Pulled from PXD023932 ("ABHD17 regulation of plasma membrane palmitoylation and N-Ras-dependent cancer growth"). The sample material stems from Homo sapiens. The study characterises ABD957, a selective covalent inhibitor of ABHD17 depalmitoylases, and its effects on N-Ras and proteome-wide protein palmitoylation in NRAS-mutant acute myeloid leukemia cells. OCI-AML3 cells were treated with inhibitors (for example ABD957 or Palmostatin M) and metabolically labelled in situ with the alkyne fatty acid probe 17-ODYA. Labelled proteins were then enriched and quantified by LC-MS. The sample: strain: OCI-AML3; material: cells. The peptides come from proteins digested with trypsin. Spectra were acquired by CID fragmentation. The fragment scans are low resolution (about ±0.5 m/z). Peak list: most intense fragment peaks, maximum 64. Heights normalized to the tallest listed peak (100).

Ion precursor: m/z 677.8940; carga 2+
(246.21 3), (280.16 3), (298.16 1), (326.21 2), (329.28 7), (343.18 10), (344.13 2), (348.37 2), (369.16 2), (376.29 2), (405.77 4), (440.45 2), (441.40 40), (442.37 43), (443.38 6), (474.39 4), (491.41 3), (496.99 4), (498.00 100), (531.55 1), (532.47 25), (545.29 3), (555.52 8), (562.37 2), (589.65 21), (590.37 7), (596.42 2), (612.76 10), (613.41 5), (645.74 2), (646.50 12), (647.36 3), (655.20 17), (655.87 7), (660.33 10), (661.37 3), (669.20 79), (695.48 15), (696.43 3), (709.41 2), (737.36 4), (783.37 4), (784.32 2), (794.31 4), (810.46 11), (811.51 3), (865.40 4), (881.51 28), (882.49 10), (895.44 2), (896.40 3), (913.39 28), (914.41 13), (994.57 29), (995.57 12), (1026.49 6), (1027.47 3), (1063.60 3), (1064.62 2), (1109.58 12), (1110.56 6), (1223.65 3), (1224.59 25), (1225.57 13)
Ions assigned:
* 246.21 = y_2
* 329.28 = b_1
* 343.18 = y_3-H2O
* 442.37 = b_2
* 443.38 = b_2+i
* 545.29 = y_5
* 596.42 = b_4
* 660.33 = y_6
* 661.37 = y_6+i
* 669.20 = precursor-H2O^2
* 695.48 = b_5
* 696.43 = b_5+i
* 810.46 = b_6
* 811.51 = b_6+i
* 881.51 = b_7
* 882.49 = b_7+i
* 895.44 = y_9-H2O
* 896.40 = y_9-NH3
* 913.39 = y_9
* 914.41 = y_9+i
* 994.57 = b_8
* 995.57 = b_8+i
* 1026.49 = y_10
* 1027.47 = y_10+i
* 1109.58 = b_9
* 1110.56 = b_9+i
* 1223.65 = b_10
Call: (tmt)-VLPGVDALS(fo)NI (confidence 0.90)
Modifications: a TMT 6/10/11-plex tag on the N-terminus and formylation on S9; Bonds covered: 9 of 10; From protein: Phosphoglycerate kinase 1 (PGK1, P00558); Position in protein: 407-417; Organism: Homo sapiens; Measured neutral mass: 1353.773 Da